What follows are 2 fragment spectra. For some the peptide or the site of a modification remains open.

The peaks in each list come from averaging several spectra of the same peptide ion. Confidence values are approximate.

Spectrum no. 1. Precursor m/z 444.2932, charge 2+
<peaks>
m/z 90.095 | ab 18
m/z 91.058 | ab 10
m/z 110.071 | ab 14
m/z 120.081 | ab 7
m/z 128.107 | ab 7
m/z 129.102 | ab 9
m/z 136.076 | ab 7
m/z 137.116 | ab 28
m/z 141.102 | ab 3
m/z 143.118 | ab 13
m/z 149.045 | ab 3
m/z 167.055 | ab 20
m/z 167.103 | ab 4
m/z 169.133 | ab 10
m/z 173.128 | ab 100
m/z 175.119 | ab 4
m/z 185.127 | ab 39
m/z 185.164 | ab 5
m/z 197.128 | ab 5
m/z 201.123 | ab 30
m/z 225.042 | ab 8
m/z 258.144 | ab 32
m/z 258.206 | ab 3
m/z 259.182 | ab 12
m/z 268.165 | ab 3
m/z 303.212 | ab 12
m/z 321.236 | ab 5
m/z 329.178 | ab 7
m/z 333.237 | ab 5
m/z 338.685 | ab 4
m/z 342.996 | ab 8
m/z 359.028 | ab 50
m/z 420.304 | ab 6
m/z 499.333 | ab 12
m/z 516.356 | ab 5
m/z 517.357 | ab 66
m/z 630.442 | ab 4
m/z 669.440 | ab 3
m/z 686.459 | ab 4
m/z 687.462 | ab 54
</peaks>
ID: SLGLPVK(+8)R(+10), confident, 99%
Assignments:
169.133	internal PV-28
173.128	a2
185.127	y1
197.128	internal PV
201.123	b2
258.144	b3
259.182	y4^2
268.165	internal GLP
321.236	y2
333.237	internal PVK(+8)
420.304	y3
517.357	y4
630.442	y5
687.462	y6

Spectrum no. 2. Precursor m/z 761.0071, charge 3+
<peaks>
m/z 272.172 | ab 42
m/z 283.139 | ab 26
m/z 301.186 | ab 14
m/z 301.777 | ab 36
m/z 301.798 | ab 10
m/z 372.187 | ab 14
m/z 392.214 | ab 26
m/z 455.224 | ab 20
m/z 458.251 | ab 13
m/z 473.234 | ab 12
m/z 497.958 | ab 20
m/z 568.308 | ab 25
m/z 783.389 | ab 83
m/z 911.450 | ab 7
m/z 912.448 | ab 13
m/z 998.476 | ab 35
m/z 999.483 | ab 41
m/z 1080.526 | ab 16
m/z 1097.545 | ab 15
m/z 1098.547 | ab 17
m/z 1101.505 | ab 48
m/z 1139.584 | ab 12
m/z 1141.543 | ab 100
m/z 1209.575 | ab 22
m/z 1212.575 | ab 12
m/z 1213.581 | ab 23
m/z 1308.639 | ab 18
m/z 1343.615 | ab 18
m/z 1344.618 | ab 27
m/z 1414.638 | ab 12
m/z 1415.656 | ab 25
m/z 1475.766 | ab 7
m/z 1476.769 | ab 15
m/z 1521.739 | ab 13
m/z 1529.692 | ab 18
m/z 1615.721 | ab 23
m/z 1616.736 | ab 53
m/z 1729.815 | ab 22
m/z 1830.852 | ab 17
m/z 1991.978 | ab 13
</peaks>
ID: ATQATLS(ph)NAMDVSQPNNWPR, likely, 80%; ATQAT(ph)LSNAMDVSQPNNWPR, unlikely, 15%
Positional isomers that this scan does not fully resolve.
Assignments (top candidate):
272.172	y2
283.139	b3-18
372.187	b4
455.224	b5-18
458.251	y3
473.234	b5
568.308	b6-18
783.389	y6
911.450	y7
998.476	y8
999.483	y8 isotope
1080.526	y9-17
1097.545	y9
1098.547	y9 isotope
1212.575	y10
1343.615	y11
1344.618	y11 isotope
1414.638	y12

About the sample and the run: Origin (species): Escherichia coli. Fragmentation mode: HCD.